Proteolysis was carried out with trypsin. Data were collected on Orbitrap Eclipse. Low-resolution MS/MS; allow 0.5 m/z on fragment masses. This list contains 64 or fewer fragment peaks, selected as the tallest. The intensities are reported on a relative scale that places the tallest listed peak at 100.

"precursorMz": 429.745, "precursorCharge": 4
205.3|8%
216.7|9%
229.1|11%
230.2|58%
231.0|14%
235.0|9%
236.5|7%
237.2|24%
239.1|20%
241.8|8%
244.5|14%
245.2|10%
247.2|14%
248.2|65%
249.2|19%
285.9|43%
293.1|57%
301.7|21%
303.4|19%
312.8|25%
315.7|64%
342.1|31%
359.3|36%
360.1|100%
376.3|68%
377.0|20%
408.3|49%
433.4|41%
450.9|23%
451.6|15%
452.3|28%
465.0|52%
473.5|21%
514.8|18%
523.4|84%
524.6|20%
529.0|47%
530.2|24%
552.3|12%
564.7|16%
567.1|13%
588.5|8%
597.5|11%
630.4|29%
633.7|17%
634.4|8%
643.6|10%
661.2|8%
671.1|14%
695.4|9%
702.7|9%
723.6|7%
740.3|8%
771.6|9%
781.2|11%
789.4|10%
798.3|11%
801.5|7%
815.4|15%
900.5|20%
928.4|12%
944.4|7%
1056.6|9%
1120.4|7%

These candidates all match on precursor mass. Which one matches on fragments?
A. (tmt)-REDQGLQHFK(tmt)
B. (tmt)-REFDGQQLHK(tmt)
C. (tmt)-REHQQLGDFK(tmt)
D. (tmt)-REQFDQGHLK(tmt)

Pick A, (tmt)-REDQGLQHFK(tmt). Matched b and y ions: 15 for A, 3 for B, 8 for C and 6 for D.

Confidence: secure
Ions assigned: 376.3 [y1]; 523.4 [y2]; 451.6 [y5++]; 630.4 [b3]; 315.7 [b3++]; 815.4 [b5]; 408.3 [b5++]; 928.4 [b6]; 465.0 [b6++]; 1056.6 [b7]; 529.0 [b7++]; 597.5 [b8++]; 671.1 [b9++]; 771.6 [y4-NH3]; 740.3 [b4-H2O]; 588.5 [b8-H2O++]; 524.6 [y2 isotope]